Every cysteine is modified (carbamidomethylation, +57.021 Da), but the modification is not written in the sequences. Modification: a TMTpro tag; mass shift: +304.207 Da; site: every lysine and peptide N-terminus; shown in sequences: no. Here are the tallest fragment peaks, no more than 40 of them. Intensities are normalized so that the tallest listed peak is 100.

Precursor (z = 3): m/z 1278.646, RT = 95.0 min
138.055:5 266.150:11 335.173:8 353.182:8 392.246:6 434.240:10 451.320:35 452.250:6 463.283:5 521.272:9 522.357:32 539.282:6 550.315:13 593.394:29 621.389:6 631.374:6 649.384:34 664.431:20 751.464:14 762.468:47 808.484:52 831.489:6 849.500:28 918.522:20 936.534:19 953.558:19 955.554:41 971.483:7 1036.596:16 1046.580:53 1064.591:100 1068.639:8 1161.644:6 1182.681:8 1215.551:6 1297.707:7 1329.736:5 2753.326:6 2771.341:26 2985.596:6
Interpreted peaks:
- y1 +K, 451.320
- y2 +A, 522.357
- y3 +A, 593.394
- y4 +A, 664.431
- y5 +S, 751.464
- y6 +G, 808.484
- y7 +F, 955.554
- y8 +L, 1068.639
- y9 +N, 1182.681
- y10 +D, 1297.707
- b1 +S, 392.246
- b2 +A, 463.283
- b3 +S, 550.315
- b4 +V, 649.384
- b5 +L, 762.468
- b6 +S, 849.500
- b7 +S, 936.534
- b8 +Q, 1064.591
- b9 +P, 1161.644
- b11 +PA, 1329.736
- y24-NH3, 2753.326
- b4-H2O, 631.374
- b6-H2O, 831.489
- b7-H2O, 918.522
- b8-H2O, 1046.580
- a4, 621.389
- a8, 1036.596
- int(PPA), 266.150
- int(PPAS), 353.182
- int(PPASV), 452.250
- int(PPASVS), 539.282
What it could be:
* SASVLSSQPPASVSLFGDEDEEDNLFGSAAAK (prob. 0.99)
Formula: C154[13C]14H263N37[15N]4O60
Intensity explained: 87%
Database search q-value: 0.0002
Neutral mass: 3832.916 Da
Order taken from the database: P10-A11, S12-E22

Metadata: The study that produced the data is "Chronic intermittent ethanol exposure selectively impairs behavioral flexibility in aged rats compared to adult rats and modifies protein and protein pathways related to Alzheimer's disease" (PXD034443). The sample derives from Rattus norvegicus. Experimental condition: material: hippocampus; time: aged (70 weeks old at start); tmt mix: ethanol gavage and water gavage rats; fraction: 22. Digest: trypsin. The experiment used Q Exactive HF as its mass spectrometer.